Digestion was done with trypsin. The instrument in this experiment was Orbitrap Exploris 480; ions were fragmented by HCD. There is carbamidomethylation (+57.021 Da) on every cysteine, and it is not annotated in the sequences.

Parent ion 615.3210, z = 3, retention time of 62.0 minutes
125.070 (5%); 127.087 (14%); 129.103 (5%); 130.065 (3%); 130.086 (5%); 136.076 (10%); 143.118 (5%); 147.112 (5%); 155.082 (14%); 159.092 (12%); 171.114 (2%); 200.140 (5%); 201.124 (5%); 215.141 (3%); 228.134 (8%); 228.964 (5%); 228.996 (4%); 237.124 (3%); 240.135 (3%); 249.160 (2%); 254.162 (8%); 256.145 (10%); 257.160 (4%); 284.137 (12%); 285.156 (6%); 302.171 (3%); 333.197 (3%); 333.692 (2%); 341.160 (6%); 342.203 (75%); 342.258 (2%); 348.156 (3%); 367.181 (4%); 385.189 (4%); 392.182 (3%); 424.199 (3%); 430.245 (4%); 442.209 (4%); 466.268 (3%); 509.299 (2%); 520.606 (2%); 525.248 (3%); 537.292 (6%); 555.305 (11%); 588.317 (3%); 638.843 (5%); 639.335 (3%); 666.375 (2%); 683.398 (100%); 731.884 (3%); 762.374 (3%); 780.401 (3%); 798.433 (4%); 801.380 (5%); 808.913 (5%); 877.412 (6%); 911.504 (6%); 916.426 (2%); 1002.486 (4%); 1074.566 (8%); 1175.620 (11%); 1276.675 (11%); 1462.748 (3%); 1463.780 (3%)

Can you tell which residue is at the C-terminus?
Lysine (K).

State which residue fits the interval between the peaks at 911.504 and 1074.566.
The observed gap, 163.062, agrees with the residue mass of tyrosine (Y), 163.063.

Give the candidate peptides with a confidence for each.
1) GGIGPWTTYIDPRPWK, confident

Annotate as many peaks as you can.
683.40 (y5+), 342.20 (y5++), 127.09 (internal GP-CO), 155.08 (internal GP), 284.14 (internal PW), 159.09 (imm(W)), 1276.68 (y10+), 1175.62 (y9+), 256.15 (internal PW-CO), 136.08 (imm(Y)), 1074.57 (y8+), 254.16 (internal PR), 228.13 (b3+), 537.29 (internal PRPW), 285.16 (b4+), 911.50 (y7+), 341.16 (internal GPW), 130.09 (y1-NH3+), 638.84 (y10++), 147.11 (y1+), 129.10 (y1-H2O+), 143.12 (internal GI-CO), 808.91 (y13++), 200.14 (a3+), 442.21 (internal GPWT), 798.43 (y6+), 257.16 (a4+), 385.19 (internal PWT), 430.25 (y3+), 780.40 (y12++), 1462.75 (y11+), 588.32 (y9++), 333.20 (y2+), 392.18 (internal YID), 731.88 (y11++), 666.38 (y5-NH3+), 333.69 (y5-NH3++), 171.11 (internal GI)

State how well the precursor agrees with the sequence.
theoretical_mz=615.3212; error=-0.3 ppm.

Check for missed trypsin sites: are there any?
Zero.